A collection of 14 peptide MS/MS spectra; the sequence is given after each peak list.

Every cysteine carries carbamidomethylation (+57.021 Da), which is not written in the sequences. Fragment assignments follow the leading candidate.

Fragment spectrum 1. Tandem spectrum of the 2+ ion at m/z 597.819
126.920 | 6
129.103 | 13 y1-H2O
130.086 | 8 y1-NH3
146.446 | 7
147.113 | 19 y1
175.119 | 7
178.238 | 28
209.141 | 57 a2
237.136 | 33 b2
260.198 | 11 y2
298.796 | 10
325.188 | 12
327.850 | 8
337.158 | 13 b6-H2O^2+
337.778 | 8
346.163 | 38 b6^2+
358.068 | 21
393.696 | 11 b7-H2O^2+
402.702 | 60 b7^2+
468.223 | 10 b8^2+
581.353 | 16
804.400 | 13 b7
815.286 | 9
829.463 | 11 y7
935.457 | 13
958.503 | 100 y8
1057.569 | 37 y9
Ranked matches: {"HVETHSLMLK": "high"}

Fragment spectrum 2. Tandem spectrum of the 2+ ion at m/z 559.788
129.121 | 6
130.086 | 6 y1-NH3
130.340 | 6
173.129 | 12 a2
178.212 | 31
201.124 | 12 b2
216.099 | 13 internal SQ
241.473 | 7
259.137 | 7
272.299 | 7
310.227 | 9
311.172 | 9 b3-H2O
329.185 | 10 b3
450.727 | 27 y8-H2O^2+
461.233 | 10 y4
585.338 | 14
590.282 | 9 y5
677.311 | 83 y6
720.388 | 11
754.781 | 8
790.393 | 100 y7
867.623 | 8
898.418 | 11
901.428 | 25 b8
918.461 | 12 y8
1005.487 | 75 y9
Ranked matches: {"ISQLSEENAK": "high"}

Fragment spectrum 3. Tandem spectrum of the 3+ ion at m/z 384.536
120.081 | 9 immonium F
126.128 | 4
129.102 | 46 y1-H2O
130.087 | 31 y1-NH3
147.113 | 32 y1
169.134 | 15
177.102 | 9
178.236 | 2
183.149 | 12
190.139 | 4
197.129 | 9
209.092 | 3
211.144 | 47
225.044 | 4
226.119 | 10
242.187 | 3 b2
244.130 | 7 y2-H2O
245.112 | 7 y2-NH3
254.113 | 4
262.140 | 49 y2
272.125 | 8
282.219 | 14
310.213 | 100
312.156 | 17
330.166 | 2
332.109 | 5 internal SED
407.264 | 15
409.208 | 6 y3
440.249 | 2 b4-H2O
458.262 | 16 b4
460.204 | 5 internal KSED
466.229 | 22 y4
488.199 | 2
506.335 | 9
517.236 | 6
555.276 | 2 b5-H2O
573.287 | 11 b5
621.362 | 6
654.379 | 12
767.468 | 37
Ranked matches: {"LKSEDLGFDK": "high"}

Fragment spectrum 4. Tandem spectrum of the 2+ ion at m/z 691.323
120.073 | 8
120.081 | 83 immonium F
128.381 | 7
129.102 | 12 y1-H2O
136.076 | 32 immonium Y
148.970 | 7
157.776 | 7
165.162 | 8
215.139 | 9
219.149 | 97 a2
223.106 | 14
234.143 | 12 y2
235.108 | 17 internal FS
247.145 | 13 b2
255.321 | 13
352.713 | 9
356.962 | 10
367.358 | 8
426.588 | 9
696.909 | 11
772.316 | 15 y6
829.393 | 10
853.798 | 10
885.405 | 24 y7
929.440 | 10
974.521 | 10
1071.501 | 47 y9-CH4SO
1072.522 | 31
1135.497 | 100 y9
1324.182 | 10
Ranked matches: {"FVSYLEDM(ox)FSK": "fairly high"}

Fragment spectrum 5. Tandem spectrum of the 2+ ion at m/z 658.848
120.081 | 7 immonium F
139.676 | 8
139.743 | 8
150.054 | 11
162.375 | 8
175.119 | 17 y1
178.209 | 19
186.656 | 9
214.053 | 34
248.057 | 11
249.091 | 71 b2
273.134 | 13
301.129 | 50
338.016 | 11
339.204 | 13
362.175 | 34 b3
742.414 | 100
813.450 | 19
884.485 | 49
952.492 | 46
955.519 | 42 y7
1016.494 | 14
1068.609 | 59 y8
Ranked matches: {"M(ox)TIFARSRYR": "fairly high"}

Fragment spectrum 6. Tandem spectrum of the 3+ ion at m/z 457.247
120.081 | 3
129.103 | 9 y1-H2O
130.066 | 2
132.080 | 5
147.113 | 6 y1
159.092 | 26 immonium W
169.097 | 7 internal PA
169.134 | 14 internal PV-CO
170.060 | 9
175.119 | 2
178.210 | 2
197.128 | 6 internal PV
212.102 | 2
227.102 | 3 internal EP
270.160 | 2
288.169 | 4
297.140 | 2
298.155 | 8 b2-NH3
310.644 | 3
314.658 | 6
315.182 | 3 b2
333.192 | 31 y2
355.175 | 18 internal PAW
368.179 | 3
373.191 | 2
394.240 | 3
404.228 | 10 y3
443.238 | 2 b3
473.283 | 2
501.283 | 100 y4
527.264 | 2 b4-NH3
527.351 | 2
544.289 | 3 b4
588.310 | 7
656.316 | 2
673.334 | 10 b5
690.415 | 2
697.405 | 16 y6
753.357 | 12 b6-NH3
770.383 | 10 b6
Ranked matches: {"WKQTEPVPAWK": "high"}

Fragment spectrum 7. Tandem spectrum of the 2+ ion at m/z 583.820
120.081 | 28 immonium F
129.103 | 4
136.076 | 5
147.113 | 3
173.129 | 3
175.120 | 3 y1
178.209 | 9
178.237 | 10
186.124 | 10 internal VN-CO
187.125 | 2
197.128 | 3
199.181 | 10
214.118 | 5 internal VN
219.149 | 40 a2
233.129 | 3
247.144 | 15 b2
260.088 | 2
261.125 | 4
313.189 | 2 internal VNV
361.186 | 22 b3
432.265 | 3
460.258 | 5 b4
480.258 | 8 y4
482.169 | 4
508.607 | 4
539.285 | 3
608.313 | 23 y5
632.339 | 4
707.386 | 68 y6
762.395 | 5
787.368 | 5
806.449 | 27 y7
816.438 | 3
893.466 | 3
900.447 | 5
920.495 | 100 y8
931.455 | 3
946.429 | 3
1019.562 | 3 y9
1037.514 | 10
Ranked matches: {"FVNVVQTFGR": "high"}

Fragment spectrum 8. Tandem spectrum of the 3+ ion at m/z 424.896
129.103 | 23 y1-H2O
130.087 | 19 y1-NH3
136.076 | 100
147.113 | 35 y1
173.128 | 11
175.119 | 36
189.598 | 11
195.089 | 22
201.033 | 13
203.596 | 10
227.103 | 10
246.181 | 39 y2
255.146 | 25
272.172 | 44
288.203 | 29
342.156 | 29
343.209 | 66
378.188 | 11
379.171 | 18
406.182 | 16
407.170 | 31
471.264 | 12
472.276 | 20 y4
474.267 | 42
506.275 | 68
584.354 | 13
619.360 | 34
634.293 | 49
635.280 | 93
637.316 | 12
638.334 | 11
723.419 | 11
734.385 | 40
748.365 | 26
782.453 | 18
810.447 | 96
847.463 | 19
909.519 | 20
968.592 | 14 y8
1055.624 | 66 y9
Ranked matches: {"GCSLNRLPEVK": "high"}

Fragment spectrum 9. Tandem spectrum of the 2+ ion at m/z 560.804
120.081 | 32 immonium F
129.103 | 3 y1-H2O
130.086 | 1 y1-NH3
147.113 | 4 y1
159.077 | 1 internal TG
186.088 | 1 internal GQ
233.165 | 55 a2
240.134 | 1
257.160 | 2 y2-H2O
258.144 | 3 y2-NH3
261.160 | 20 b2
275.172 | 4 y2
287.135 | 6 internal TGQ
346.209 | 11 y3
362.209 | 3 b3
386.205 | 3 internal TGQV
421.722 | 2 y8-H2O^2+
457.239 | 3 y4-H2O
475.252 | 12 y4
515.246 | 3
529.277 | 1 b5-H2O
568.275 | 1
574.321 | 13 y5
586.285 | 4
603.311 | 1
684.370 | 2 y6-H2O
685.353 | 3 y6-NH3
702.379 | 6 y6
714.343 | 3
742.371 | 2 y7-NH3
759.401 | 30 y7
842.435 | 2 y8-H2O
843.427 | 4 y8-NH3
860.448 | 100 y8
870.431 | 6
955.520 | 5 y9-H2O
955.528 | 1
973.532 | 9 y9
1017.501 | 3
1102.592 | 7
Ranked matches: {"FLTGQVEAQK": "high"}

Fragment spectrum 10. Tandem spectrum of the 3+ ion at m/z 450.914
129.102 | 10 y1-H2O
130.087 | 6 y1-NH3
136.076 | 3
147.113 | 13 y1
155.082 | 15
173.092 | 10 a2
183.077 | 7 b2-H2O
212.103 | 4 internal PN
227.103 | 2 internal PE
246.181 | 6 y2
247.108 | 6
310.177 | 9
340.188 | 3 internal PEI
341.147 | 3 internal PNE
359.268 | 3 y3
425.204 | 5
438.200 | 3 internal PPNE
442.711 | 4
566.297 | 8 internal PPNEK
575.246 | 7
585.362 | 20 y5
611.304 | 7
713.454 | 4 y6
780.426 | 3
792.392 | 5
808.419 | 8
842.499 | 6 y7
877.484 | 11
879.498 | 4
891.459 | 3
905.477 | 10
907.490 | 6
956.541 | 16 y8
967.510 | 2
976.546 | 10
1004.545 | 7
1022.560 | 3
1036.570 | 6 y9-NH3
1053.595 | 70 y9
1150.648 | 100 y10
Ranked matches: {"EAPPNEKPEIVK": "high"}

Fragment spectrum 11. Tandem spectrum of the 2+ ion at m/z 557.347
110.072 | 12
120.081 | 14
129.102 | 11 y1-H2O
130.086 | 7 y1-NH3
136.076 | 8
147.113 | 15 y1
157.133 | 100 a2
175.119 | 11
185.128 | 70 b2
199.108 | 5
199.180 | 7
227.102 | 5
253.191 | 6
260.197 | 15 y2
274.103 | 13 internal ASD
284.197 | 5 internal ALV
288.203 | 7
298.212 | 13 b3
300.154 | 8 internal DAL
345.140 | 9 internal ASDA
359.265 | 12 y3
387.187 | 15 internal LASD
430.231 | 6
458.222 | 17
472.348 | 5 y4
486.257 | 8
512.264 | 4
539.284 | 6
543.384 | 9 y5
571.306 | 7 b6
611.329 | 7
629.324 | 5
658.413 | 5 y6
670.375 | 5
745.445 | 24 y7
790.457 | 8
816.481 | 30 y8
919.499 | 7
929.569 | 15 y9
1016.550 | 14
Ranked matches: {"ALLASDALVLK": "high"}

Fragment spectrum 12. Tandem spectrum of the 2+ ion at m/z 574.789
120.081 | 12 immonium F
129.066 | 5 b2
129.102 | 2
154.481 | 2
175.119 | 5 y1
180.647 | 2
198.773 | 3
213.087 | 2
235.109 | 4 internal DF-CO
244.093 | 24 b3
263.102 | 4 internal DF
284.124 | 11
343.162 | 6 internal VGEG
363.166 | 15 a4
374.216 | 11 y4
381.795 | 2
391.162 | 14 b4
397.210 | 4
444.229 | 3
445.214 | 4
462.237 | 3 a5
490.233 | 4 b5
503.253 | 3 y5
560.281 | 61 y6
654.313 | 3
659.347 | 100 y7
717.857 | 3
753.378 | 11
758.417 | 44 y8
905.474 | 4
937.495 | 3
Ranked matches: {"GADFVVGEGAAR": "high"}

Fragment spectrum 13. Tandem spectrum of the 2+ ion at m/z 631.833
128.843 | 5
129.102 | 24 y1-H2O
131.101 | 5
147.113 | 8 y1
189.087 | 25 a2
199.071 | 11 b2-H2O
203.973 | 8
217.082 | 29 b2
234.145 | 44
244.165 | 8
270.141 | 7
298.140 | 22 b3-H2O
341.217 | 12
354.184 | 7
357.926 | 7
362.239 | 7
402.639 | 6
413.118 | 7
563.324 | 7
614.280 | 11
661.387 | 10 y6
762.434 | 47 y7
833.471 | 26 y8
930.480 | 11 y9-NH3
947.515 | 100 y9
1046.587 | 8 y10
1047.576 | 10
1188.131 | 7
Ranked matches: {"DTVNATVDATKK": "high"}

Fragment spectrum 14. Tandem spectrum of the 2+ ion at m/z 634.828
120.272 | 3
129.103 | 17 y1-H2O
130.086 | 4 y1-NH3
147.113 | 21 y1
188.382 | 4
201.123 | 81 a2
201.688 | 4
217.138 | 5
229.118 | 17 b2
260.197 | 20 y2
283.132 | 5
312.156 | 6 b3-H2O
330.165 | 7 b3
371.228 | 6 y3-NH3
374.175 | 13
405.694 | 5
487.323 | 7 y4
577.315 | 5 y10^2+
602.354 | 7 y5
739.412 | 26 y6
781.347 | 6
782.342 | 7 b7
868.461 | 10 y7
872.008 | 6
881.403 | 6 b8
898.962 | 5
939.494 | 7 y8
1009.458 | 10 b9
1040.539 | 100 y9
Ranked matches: {"DITAEHDVQIK": "high"}

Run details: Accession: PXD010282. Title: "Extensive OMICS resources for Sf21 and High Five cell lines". Species in the dataset: Spodoptera frugiperda and Trichoplusia ni. The digesting enzyme was trypsin. Fragment m/z values are singly charged equivalents where a charge could be assigned, and as recorded otherwise.